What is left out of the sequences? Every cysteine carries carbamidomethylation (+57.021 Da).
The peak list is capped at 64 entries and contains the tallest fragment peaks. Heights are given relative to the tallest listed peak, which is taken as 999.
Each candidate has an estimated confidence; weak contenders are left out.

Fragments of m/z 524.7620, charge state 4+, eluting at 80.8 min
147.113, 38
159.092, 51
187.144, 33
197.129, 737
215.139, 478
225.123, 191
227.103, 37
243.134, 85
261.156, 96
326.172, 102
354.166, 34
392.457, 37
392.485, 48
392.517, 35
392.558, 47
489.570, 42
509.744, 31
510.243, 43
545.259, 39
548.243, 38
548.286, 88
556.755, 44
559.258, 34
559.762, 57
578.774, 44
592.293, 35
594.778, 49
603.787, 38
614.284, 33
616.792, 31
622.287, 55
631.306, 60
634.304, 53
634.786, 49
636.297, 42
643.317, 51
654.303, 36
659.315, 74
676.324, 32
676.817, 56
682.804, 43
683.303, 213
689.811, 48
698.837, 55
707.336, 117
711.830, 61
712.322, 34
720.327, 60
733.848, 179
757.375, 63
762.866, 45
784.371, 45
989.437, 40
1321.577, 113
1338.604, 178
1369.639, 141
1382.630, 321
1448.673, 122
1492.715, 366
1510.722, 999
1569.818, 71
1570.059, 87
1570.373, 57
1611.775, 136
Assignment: EIEITPETLAATLQTWNK + a calcium ion in place of two protons (+37.947 Da) (site open)
Confidence: 40%
Not ruled out: -
Fragment matches: y13 1510.722; a2 215.139; y13-H2O 1492.715; b2-H2O 225.123; y14 1611.775; y12²⁺ 707.336; y2 261.156; y4 548.286; b2 243.134; y5-NH3 659.315; immonium W 159.092; y1 147.113; b3-H2O 354.166

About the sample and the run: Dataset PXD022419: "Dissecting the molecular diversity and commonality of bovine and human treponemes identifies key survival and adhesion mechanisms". Conditions of this sample: organism: Treponema phagedenis; material: cell pellet. The proteins underwent trypsin digestion. Spectrometer: Q Exactive.